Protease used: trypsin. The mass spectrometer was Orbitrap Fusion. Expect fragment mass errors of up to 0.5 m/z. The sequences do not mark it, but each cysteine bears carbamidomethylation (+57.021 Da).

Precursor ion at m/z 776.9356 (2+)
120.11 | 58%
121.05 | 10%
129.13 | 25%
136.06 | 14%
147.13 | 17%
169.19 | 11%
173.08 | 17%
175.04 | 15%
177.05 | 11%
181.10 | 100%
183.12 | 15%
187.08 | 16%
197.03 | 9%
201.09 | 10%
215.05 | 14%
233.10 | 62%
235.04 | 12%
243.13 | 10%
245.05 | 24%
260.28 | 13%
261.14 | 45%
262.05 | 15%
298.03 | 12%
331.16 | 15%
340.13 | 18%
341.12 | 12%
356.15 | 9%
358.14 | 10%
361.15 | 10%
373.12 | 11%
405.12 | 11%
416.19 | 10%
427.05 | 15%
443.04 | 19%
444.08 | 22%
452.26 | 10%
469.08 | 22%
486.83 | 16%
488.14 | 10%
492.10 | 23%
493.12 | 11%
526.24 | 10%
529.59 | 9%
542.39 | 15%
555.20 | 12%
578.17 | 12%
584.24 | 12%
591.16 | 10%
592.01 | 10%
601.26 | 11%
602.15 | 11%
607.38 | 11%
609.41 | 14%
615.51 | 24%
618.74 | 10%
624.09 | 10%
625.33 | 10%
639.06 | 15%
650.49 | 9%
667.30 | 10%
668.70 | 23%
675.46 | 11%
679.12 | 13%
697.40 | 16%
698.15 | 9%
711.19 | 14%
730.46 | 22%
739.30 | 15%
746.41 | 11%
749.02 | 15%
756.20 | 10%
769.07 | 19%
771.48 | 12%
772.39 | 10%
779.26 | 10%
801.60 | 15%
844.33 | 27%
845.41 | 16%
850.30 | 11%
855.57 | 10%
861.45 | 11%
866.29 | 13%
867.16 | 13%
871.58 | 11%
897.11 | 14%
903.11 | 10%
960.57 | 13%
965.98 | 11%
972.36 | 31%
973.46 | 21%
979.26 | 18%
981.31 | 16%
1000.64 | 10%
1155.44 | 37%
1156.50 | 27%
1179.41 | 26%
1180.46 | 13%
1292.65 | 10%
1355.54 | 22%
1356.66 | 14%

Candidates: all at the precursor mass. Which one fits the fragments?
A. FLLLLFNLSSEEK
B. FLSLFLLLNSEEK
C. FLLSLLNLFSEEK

FLLSLLNLFSEEK, listed as C.

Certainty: 0.99
Peaks accounted for: a2+ 233.10, b2+ 261.14, y10+ 1179.41, y4+ 492.10, b4-H2O+ 443.04, y8+ 979.26, y1+ 147.13, y5+ 639.06, y10+ iso1 1180.46, y7+ 866.29, y3+ 405.12, b2-H2O+ 243.13, y11+ 1292.65, b3-H2O+ 356.15